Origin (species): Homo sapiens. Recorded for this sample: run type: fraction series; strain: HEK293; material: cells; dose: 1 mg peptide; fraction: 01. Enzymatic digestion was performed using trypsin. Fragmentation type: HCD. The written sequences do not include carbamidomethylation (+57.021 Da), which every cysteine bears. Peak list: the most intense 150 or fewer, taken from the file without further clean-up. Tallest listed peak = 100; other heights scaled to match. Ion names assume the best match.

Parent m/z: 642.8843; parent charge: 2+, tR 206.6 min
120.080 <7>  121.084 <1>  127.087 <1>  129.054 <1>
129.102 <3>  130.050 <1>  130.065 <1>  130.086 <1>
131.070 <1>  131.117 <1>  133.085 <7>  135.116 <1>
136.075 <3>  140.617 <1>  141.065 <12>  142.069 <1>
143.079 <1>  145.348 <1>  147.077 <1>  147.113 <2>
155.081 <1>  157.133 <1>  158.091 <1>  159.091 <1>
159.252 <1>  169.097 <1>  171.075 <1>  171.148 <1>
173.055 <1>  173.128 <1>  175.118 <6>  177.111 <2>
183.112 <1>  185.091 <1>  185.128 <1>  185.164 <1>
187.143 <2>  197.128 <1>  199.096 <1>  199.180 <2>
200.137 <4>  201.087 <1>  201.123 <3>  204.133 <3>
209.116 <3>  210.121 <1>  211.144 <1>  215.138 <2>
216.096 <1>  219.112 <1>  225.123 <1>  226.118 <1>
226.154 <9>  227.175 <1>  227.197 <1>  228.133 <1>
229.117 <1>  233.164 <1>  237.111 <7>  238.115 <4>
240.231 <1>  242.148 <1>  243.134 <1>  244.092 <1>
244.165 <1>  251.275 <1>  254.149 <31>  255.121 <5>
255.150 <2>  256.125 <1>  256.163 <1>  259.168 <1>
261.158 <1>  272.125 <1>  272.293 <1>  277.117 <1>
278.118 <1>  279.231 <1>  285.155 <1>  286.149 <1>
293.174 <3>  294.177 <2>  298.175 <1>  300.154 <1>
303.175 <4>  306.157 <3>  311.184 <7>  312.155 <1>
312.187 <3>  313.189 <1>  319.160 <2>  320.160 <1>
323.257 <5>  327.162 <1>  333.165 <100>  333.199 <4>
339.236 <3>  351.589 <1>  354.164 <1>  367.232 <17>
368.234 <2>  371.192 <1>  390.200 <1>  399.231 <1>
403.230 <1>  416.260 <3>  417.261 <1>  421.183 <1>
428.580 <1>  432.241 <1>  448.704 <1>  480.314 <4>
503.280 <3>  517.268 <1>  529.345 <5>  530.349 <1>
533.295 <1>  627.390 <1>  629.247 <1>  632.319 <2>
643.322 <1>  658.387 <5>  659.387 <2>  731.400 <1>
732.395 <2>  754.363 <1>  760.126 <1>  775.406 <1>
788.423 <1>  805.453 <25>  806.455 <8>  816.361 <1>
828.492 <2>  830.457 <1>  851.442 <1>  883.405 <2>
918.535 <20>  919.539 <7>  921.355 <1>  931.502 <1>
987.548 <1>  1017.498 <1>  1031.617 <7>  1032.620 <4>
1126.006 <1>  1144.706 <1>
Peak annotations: 175.118 y1 +R | 303.175 y2 +Q | 416.260 y3 +L | 529.345 y4 +I | 658.387 y5 +E | 805.453 y6 +F | 403.230 y6^2 | 918.535 y7 +I | 1031.617 y8 +L | 1144.706 y9 +L | 141.065 b1 +(carb)-P | 254.149 b2 +L | 367.232 b3 +L | 480.314 b4 +I | 627.390 b5 +F | 158.091 y1-NH3 | 286.149 y2-NH3 | 399.231 y3-NH3 | 788.423 y6-NH3 | 226.154 a2 | 339.236 a3 | 199.180 internal-LL-CO | 215.138 internal-EI-CO | 225.123 internal-EI-H2O | 227.175 internal-LL | 233.164 internal-IF-CO | 242.148 internal-LQ | 243.134 internal-EI | 261.158 internal-IF | 277.117 internal-FE | 390.200 internal-IFE | 503.280 internal-LIFE | 120.080 immonium F | 121.084 immonium F isotope | 142.069 b1 isotope | 255.150 b2 isotope | 368.234 b3 isotope | 417.261 y3 isotope | 530.349 y4 isotope | 659.387 y5 isotope | 806.455 y6 isotope | 919.539 y7 isotope | 1032.620 y8 isotope
Proposed peptides:
1. (carb)-PLLIFEILQR (99%)
Molecular formula: C61H101N15O15; Calculated monoisotopic mass: 1283.7602 Da; Explained intensity: 47%; Bonds covered: 9 of 9; Observed mass: 1283.754 Da